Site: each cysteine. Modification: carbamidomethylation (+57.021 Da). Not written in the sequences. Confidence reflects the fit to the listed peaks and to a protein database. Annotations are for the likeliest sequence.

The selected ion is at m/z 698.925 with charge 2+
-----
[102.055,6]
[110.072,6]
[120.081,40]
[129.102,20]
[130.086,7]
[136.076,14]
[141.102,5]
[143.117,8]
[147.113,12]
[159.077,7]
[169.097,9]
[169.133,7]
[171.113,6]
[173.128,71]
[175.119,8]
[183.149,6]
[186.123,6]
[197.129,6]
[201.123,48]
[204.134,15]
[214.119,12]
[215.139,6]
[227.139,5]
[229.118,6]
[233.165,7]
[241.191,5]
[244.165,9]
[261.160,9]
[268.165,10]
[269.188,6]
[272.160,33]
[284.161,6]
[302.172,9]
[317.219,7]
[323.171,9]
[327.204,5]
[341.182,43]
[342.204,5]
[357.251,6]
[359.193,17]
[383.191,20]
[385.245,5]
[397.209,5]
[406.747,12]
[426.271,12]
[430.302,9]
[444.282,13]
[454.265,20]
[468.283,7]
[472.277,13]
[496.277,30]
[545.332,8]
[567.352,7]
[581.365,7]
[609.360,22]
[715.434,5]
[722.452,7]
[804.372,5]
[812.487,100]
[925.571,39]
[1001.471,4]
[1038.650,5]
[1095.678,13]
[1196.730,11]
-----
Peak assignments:
mz,ion
147.113,y1
204.134,y2
317.219,y3
430.302,y4
545.332,y5
715.434,y7
812.487,y8
406.747,y8++
925.571,y9
1038.650,y10
1095.678,y11
1196.730,y12
201.123,b2
302.172,b3
359.193,b4
472.277,b5
129.102,y1-H2O
130.086,y1-NH3
186.123,y2-H2O
284.161,b3-H2O
341.182,b4-H2O
454.265,b5-H2O
567.352,b6-H2O
173.128,a2
444.282,a5
141.102,internal PA-CO
143.117,internal GI-CO
159.077,internal TG
169.097,internal PA
171.113,internal GI
197.129,internal LT-H2O
215.139,internal LT
229.118,internal DL
268.165,internal PAV
272.160,internal LTG
342.204,internal DLI
383.191,internal PAVD
385.245,internal LTGI
496.277,internal PAVDL
609.360,internal PAVDLI
ID: SLTGILPAVDLIGK
Confidence: confident
Mods: none
Elemental formula: C64H113N15O19
Backbone bonds with an ion: 11 of 13
Order not shown by the fragments: S1-L2, A8-V9

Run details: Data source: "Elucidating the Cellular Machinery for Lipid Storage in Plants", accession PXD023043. Taxon: Nicotiana benthamiana. Conditions of this sample: material: leaf GFP affinity capture eluate; extract: GFP-Trap pull-down, in-gel trypsin digest. Protease for the digest: trypsin. Analysis was carried out on Q Exactive.